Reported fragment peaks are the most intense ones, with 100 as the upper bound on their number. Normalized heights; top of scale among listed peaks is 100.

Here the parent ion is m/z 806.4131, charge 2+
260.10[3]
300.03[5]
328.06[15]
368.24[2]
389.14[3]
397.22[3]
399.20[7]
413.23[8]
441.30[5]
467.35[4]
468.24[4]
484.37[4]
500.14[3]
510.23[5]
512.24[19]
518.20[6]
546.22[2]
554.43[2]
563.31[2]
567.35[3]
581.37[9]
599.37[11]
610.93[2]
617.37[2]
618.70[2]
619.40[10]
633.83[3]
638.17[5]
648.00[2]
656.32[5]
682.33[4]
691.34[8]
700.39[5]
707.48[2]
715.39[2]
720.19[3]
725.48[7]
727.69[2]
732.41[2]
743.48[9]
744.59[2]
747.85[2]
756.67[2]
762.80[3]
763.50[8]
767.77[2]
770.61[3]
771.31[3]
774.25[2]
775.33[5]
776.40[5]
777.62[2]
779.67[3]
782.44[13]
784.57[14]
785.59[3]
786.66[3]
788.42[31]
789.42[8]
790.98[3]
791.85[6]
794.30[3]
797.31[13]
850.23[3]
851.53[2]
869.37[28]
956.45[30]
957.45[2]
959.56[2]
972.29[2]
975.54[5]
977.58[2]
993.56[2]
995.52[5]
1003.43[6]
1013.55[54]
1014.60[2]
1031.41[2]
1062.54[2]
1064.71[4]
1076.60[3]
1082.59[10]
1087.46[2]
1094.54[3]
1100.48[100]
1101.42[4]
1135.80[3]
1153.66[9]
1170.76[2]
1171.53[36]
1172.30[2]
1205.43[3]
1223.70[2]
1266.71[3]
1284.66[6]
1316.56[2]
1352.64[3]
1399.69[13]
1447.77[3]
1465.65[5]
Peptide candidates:
1) VLDLASGSSYTEELK | high
PTMs: none
Calculated mass: 1610.8039 Da
Precursor error: +4.8 ppm
Share of listed intensity explained: 67%
Bond coverage: 13 of 14
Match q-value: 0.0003
Protein's organism: Bacillus subtilis
Neutral mass: 1610.812 Da
Stretches of unproven order: V1-L2
Marked peaks: y2 at 260.10, y3 at 389.14, y4 at 518.20, y5 at 619.40, y6 at 782.44, y7 at 869.37, y8 at 956.45, y9 at 1013.55, y10 at 1100.48, y11 at 1171.53, y12 at 1284.66, y13 at 1399.69, b3 at 328.06, b4 at 441.30, b5 at 512.24, b6 at 599.37, b7 at 656.32, b8 at 743.48, b10 at 993.56, b11 at 1094.54, b13 at 1352.64, b14 at 1465.65, y7-H2O at 851.53, y9-H2O at 995.52, y10-H2O at 1082.59, y11-H2O at 1153.66, y12-H2O at 1266.71, b6-H2O at 581.37, b8-H2O at 725.48, b10-H2O at 975.54, b11-H2O at 1076.60, b14-H2O at 1447.77, a4 at 413.23, a5 at 484.37, precursor-H2O^2 at 797.31, b8 13C at 744.59, y8 13C at 957.45, y9 13C at 1014.60, y10 13C at 1101.42

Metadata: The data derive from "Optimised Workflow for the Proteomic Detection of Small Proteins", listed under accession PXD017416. Source species: Bacillus subtilis subsp. subtilis str. 168. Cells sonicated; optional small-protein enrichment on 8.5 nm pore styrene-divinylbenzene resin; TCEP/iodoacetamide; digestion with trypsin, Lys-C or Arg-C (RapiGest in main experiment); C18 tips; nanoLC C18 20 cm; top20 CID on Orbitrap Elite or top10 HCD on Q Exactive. The sample: strain: 168 trp+; material: cells; extract: Lys-C digest; method: LTQ Orbitrap Elite, CID. The digestion used trypsin. Note that fragmentation was by CID. Fragment tolerance: 0.5 m/z.